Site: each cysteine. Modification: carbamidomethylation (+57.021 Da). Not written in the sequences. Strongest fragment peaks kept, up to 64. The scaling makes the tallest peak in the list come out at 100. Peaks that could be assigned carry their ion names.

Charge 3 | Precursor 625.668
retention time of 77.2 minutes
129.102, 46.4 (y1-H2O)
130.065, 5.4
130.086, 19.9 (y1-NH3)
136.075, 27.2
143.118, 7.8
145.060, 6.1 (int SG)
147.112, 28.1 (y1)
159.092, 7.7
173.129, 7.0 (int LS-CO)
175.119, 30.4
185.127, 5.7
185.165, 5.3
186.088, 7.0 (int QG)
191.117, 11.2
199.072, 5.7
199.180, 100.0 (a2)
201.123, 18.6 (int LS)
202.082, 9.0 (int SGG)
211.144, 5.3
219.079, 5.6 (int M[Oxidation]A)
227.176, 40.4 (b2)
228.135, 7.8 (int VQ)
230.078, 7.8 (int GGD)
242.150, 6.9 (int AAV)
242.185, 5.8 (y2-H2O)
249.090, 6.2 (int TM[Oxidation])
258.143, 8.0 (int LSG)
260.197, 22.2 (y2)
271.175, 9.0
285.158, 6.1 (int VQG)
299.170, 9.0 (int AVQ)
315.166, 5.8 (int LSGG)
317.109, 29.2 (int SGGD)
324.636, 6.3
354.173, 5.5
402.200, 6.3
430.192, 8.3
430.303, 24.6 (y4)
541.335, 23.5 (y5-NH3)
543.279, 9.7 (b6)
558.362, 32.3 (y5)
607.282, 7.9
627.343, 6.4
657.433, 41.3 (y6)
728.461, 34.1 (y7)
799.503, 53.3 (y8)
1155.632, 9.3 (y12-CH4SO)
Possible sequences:
- LLSGGDLGDTM[Oxidation]AAVQGLLK: high, 99%
Chemical formula: C80H139N21O28S; Matched intensity: 80%; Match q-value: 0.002; From protein: SH3 domain-containing protein (DPMN_194384, A0A9D3XYY4); Protein positions: 1543-1561; Organism: Dreissena polymorpha

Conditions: Taxon: Dreissena polymorpha. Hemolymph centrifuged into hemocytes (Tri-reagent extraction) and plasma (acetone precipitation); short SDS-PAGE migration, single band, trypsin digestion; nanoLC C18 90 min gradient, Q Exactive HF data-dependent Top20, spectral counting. The protease here was trypsin. Data acquired on Q Exactive HF.